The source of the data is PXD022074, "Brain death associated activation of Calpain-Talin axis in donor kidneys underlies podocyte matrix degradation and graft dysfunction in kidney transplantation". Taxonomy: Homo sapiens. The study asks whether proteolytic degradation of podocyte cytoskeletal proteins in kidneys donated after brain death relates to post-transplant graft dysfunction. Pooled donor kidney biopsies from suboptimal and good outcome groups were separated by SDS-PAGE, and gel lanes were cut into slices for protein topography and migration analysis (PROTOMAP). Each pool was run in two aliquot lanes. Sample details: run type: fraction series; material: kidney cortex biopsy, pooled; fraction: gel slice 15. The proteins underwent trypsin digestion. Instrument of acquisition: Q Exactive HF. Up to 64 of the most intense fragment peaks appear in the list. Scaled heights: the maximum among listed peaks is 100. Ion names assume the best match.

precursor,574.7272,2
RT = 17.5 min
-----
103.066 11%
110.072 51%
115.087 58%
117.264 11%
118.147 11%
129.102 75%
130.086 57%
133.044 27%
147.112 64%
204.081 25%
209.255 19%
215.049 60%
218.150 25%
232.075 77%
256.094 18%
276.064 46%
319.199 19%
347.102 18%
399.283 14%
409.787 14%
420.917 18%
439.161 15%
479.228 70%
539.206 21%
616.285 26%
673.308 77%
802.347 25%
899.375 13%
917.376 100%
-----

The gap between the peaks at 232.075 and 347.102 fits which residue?
The residue matching the gap of 115.027 is aspartate (D), residue mass 115.027.

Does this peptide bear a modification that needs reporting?
Yes, it is modified: carbamidomethylation on C2 and carbamidomethylation on C7.

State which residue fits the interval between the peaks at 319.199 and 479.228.
Gap: 160.029 | Match: cysteine (C) with carbamidomethylation | Residue mass: 160.031

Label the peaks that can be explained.
147.112 y1 +K, 218.150 y2 +A, 319.199 y3 +T, 479.228 y4 +C(cam), 616.285 y5 +H, 673.308 y6 +G, 802.347 y7 +E, 917.376 y8 +D, 539.206 y9^2 +C(cam), 232.075 b2 +AC(cam), 347.102 b3 +D, 129.102 y1-H2O, 130.086 y1-NH3, 899.375 y8-H2O, 204.081 a2, 276.064 C(cam)D internal, 110.072 H immonium, 133.044 C(cam) immonium

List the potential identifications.
AC(cam)DEGHC(cam)TAK (confidence 99%)

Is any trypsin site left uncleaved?
Zero missed sites.

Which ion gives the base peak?
Identity of m/z 917.376: y8 - the last 8 residues (DEGHCTAK), charge 1+.

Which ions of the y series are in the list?
y1, y2, y3, y4, y5, y6, y7, y8 and y9.